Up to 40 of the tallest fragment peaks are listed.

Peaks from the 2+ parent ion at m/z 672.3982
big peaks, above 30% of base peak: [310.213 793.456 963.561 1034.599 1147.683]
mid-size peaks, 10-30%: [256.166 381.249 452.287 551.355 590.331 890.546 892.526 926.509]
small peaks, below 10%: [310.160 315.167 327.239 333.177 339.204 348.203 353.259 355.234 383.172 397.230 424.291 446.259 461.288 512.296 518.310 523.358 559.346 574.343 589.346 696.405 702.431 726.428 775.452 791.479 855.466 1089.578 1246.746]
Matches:
- PVLAAVPHIIEGK | 0.90
Mods: none | Elemental formula: C63H106N16O16 | Mass error: -11.5 ppm | Cleavages seen: 10 of 12 | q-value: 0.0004 | From protein: NADH-quinone oxidoreductase subunit D (nuoD, Q1D8S7) | Residues: 382-394 | Taxon: Myxococcus xanthus | Precursor neutral mass: 1342.782 Da | Cleavage: one end was not made by the enzyme | Residues whose order the peaks leave open: E11-K13
Peak annotations: internal LAA at 256.166; b3 at 310.213; y3-18 at 315.167; y3 at 333.177; internal AAVP at 339.204; internal PHI at 348.203; internal VLAA at 355.234; b4 at 381.249; y7(2+) at 397.230; a5 at 424.291; y4 at 446.259; b5 at 452.287; internal PHII at 461.288; a6 at 523.358; b6 at 551.355; y5 at 559.346; y11(2+) at 574.343; internal PHIIE at 590.331; y6 at 696.405; y7-18 at 775.452; y7 at 793.456; y8 at 892.526; y9 at 963.561; y10 at 1034.599; y11 at 1147.683; y12 at 1246.746

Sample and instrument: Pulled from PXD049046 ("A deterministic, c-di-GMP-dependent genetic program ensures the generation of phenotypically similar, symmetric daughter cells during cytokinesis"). Species: Myxococcus xanthus. Digest: trypsin. Spectra from Orbitrap Exploris 480, fragmentation method HCD.